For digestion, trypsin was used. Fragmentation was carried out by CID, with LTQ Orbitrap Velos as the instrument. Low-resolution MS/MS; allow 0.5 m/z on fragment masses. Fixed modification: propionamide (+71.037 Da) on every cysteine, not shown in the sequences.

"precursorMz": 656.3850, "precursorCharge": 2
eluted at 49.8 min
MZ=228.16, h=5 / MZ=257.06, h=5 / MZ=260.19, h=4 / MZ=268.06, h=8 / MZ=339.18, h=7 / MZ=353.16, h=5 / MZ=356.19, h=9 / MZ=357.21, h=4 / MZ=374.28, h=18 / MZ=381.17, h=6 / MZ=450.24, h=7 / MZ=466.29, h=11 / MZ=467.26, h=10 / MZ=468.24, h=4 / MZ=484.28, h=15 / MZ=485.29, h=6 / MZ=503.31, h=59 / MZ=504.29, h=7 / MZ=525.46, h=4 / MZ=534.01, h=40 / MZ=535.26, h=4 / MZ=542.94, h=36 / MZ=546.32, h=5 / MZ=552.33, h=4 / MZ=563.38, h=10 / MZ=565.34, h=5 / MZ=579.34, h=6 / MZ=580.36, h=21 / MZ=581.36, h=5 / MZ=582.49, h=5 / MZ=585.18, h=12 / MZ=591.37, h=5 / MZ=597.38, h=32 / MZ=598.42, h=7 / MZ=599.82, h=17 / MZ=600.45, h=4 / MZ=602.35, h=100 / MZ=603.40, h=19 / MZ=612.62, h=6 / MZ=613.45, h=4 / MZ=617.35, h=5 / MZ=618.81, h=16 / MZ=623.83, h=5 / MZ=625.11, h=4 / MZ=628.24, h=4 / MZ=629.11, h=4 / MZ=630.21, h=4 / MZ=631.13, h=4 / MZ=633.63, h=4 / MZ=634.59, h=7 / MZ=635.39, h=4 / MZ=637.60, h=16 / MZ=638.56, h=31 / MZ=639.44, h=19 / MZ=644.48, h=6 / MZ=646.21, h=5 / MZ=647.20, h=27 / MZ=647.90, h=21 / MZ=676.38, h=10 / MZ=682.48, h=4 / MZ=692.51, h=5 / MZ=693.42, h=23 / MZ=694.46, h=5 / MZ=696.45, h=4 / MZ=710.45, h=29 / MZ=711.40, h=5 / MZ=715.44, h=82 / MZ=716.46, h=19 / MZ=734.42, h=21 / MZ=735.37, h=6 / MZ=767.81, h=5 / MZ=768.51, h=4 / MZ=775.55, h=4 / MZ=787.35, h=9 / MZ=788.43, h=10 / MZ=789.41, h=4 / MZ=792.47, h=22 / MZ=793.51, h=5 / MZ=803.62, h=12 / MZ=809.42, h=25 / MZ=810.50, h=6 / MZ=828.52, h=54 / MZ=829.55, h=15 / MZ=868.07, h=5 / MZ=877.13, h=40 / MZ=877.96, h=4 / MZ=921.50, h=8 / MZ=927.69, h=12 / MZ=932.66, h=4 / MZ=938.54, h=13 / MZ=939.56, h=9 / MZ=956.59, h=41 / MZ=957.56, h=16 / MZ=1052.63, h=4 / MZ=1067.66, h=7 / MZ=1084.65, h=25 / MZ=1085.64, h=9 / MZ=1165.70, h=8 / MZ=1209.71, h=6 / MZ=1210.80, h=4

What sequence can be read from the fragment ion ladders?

The precursor, m/z 656.3850 with charge state 2+, has neutral mass 1310.755 Da.

y series, C-terminal residue first, counted from water plus a proton (19.018):
y2 260.19: +241.17 = a gap consistent with K/Q + L/I
y3 374.28: +114.09 = N
y4 503.31: +129.03 = E
y5 602.35: +99.04 = V
y6 715.44: +113.09 = L/I
y7 828.52: +113.08 = L/I
y8 956.59: +128.07 = K/Q
y9 1084.65: +128.06 = K/Q
End of the y ladder to MH+: 227.11 = a gap consistent with A + R, or K/Q + V, or L/I + N

b series from the N-terminal end, starting value H+ (1.007):
b2 228.16: +227.15 = a gap consistent with A + R, or K/Q + V, or L/I + N
b3 356.19: +128.03 = K/Q
b4 484.28: +128.09 = K/Q
b5 597.38: +113.10 = L/I
b6 710.45: +113.07 = L/I
b7 809.42: +98.97 = V
b8 938.54: +129.12 = E
b9 1052.63: +114.09 = N
b10 1165.70: +113.07 = L/I
Delta (MH+ - H2O - last b): 128.05 = K/Q

That gives [227.15 Da](K/Q)(K/Q)LLVENL(K/Q); these steps do not settle the rest. Any L could be I.

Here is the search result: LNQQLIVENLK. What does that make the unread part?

LN accounts for the 227.15 gap (calc. 227.127).
Peptide mass: 1310.756 Da (calculated).

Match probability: 99%
Marked peaks: b2 228.16, y2 260.19, b3-NH3 339.18, b3 356.19, y3 374.28, b4-H2O 466.29, b4 484.28, y4 503.31, y4 isotope 504.29, y9-H2O++ 534.01, y9++ 542.94, b5-H2O 579.34, b5-NH3 580.36, b5-NH3 isotope 581.36, b5 597.38, b5 isotope 598.42, y10++ 599.82, y5 602.35, y5 isotope 603.40, precursor-H2O++ 647.20, a6 682.48, b6-H2O 692.51, b6-NH3 693.42, b6-NH3 isotope 694.46, b6 710.45, b6 isotope 711.40, y6 715.44, y6 isotope 716.46, b7-NH3 792.47, b7-NH3 isotope 793.51, b7 809.42, y7 828.52, y7 isotope 829.55, b8-NH3 921.50, b8 938.54, y8 956.59, y8 isotope 957.56, b9 1052.63, y9-NH3 1067.66, y9 1084.65, y9 isotope 1085.64, b10 1165.70